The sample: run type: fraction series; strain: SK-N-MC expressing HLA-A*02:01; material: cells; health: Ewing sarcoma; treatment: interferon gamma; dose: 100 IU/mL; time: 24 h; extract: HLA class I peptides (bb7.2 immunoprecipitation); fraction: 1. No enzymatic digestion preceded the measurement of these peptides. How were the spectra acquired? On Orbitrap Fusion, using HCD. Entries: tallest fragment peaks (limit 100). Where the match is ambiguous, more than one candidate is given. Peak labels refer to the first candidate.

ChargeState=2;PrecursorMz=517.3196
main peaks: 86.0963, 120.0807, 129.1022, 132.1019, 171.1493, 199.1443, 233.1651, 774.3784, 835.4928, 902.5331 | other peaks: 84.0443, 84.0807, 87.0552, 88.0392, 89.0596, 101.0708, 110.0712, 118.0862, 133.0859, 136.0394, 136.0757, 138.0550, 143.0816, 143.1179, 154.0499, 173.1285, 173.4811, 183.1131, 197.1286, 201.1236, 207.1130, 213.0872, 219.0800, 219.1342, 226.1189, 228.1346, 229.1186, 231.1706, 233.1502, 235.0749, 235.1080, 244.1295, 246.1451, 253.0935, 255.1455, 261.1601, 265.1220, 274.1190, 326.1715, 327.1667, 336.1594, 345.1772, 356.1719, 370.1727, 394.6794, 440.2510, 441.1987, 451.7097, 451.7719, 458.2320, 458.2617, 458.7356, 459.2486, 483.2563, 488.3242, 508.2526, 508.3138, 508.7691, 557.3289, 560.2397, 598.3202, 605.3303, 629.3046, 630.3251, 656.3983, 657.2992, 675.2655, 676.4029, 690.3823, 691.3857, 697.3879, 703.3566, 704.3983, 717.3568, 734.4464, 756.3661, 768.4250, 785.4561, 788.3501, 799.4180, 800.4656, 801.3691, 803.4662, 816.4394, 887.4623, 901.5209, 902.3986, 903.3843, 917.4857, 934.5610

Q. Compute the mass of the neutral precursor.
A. (m/z − 1.00728) × 2 = 1032.625 Da.

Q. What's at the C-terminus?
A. That is leucine or isoleucine (L/I).

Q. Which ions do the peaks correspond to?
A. y1 +I 132.1019; y2 +V 231.1706; y6 734.4464; y7 +T 835.4928; y8 +V 934.5610; b2 +VV 199.1443; b6 656.3983; b7 +F 803.4662; b8 +V 902.5331; b8++ 451.7719; b7-H2O 785.4561; a2 171.1493; p-H2O++ 508.3138; int(VT-CO) 173.1285; int(VT-H2O) 183.1131; int(VT) 201.1236; int(DK) 244.1295; int(TDK-H2O) 327.1667; int(TDK) 345.1772; int(TDKL) 458.2617; int(KLFV) 488.3242; immonium K-NH3 84.0807; immonium L/I 86.0963; immonium D 88.0392; immonium F 120.0807

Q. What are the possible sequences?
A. VVTDKLFVI, probability 99%
Apparently also in the isolation window: FLGSFIDHV (2+, m/z 517.77): y1 118.0862; y2 255.1455; b2 261.1601; y3 370.1727; y4 483.2563; y5 630.3251; y6 717.3568; y7 774.3784; y8 887.4623